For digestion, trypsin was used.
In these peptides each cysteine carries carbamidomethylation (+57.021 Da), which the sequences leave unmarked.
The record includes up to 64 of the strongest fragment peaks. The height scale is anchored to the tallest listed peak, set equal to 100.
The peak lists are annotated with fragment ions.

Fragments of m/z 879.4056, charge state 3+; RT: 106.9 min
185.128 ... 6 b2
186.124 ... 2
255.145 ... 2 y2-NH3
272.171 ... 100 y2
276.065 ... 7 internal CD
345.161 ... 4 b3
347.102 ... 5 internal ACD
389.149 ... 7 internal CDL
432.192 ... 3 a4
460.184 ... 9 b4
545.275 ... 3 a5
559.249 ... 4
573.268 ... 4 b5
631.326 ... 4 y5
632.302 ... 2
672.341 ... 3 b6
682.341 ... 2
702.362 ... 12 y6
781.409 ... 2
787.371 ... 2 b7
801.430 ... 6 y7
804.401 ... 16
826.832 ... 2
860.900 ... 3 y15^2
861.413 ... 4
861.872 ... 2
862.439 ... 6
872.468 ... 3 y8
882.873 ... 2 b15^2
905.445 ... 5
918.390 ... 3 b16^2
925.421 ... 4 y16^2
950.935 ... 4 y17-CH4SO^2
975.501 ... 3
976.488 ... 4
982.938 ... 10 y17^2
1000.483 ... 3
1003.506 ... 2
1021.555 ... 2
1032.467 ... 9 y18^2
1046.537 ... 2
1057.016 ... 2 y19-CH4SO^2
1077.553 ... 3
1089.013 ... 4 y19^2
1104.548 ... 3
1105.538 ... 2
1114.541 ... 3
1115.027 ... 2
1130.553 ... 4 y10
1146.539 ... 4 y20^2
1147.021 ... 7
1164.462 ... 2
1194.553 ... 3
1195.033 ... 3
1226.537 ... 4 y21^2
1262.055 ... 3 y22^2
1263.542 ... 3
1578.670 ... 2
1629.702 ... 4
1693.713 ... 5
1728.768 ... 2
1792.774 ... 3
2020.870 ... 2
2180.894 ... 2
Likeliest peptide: IACDLVDEGM[Oxidation]RTEEEAVAMIDPR
Certainty: 0.99
Modified residues: oxidation on M10 | Molecular formula: C107H178N30O41S3 | Mass error: +0.8 ppm | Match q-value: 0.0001